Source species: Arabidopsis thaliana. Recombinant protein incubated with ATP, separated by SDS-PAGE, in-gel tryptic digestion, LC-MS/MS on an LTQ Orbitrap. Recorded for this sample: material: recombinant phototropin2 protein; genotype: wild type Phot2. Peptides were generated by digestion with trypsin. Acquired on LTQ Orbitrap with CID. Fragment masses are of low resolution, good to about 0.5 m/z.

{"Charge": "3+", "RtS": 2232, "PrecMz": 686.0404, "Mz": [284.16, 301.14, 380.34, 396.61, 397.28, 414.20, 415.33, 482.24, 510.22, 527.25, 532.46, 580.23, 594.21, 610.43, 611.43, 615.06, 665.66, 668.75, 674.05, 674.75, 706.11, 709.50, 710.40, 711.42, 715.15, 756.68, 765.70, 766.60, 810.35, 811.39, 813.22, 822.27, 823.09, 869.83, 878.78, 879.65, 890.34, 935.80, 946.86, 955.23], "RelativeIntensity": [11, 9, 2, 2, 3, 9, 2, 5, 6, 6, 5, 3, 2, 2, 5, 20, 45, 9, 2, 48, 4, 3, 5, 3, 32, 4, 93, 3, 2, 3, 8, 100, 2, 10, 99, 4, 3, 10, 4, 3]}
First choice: WNLLTVTPIKDDQGNTIK
Probability correct: 99%
Mods: none; Chemical formula: C92H150N24O29; Calculated monoisotopic mass: 2055.1001 Da; Error: -0.3 ppm; Intensity explained: 79%; Cleavages seen: 9 of 17; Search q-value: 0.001; Measured neutral mass: 2055.099 Da; Specificity: one end was not made by the enzyme; Order not fixed by the main ion series: P8-K10, D11-Q13, G14-K18
Peaks accounted for:
| m/z | ion |
|---|---|
| 284.16 | b2-NH3 |
| 301.14 | b2 |
| 414.20 | b3 |
| 415.33 | b3 iso1 |
| 527.25 | b4 |
| 532.46 | y5 |
| 615.06 | y11^2+ |
| 665.66 | y12^2+ |
| 709.50 | b6-H2O |
| 710.40 | b6-NH3 |
| 711.42 | b6-NH3 iso1 |
| 715.15 | y13^2+ |
| 765.70 | y14^2+ |
| 810.35 | b7-H2O |
| 811.39 | b7-NH3 |
| 822.27 | y15^2+ |
| 869.83 | y16-H2O^2+ or y16-NH3^2+ |
| 878.78 | y16^2+ |
| 890.34 | y8 |
| 935.80 | y17^2+ |